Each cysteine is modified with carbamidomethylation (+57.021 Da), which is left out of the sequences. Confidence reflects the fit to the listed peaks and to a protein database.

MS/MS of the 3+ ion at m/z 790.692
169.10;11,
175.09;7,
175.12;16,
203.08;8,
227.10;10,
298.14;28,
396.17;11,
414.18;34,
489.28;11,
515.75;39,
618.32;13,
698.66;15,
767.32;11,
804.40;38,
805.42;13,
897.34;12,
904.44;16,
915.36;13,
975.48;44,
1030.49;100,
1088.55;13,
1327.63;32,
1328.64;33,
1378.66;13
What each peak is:
m/z 169.10: internal-PA
m/z 175.12: y1
m/z 227.10: internal-EP
m/z 298.14: internal-PAE
m/z 396.17: b3-18
m/z 414.18: b3
m/z 489.28: y4
m/z 515.75: y8(2+)
m/z 618.32: y5
m/z 698.66: y18(3+)
m/z 804.40: y6
m/z 897.34: b8-18
m/z 915.36: b8
m/z 1030.49: y8
m/z 1327.63: y11
m/z 1328.64: y11 13C
Peptide call: EFHGEEADKPAEPEWETVNR, probability 0.90
Modifications: none | Molecular formula: C103H148N28O37 | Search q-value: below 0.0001 | Organism: Pseudomonas aeruginosa | Precursor neutral mass: 2369.054 Da

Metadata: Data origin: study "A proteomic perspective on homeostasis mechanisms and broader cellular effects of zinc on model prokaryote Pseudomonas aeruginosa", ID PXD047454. Source organism: Pseudomonas aeruginosa PAO1. The digesting enzyme was trypsin. Acquisition instrument: Q Exactive.